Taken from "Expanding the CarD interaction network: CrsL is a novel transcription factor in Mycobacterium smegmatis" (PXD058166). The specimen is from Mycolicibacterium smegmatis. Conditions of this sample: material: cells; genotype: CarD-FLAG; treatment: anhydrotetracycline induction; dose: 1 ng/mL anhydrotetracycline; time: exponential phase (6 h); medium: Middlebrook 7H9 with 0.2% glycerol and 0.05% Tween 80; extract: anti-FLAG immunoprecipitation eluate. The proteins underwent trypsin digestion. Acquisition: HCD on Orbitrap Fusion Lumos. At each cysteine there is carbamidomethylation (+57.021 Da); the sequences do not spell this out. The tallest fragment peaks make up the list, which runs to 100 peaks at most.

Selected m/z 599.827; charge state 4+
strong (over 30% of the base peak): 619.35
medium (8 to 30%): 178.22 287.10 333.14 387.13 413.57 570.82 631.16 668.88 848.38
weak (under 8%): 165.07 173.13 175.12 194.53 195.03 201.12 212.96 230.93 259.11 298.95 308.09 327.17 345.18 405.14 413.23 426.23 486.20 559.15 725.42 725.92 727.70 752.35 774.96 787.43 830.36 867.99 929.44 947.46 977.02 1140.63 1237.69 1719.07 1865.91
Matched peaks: 619.35 = y10²⁺ | 570.82 = y9²⁺ | 848.38 = b9 | 668.88 = y11²⁺ | 725.92 = y12²⁺ isotope | 1237.69 = y10 | 1140.63 = y9 | 725.42 = y12²⁺ | 413.23 = y10³⁺ | 327.17 = b4-H2O | 175.12 = y1 | 173.13 = internal-VT-CO | 426.23 = b5-H2O | 405.14 = internal-SMAD | 929.44 = b10-H2O | 977.02 = y17²⁺ | 867.99 = y15²⁺ | 345.18 = b4 | 774.96 = y13²⁺ | 830.36 = b9-H2O | 787.43 = y6 | 201.12 = internal-VT
Candidate peptides: {"SGVTVSMADVLVPPQKQEILER": 0.90}
Modified residues: none
Molecular formula: C104H178N28O34S
Calculated monoisotopic mass: 2395.2781 Da
Bond coverage: 10 of 21
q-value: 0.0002
Protein's organism: Mycolicibacterium smegmatis
Precursor neutral mass: 2395.279 Da
Order not shown by the fragments: S1-T4, S6-M7, A8-D9, P14-K16, Q17-E21